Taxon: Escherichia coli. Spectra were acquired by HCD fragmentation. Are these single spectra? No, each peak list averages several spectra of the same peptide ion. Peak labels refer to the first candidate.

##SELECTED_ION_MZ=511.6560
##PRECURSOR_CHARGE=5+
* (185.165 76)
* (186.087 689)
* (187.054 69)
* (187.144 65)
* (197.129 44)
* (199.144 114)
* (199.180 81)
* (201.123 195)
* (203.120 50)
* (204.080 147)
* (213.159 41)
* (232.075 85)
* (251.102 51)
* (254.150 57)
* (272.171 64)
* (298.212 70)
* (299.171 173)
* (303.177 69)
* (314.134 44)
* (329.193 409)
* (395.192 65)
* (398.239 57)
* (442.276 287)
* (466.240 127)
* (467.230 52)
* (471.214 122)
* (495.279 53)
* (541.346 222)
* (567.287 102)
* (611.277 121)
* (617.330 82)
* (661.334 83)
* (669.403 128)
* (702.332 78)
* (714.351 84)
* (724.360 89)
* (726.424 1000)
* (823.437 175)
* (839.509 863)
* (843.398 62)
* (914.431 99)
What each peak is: y2 303.18, y3 466.24, y4 567.29, y5 714.35, y6 843.40, y7 914.43, y11(2+) 724.36, y16(3+) 661.33, b2 232.08, a2 204.08
Candidate: C[Carbamidomethyl]ALDISGRPHLEYKAEFTYQR
ID confidence: 90%
Chemical formula: C113H172N32O34S | Calculated monoisotopic mass: 2553.2434 Da | Intensity explained: 14% | From protein: Histidine biosynthesis bifunctional protein HisB (hisB, P06987) | Protein positions: 269-289 | Organism: Escherichia coli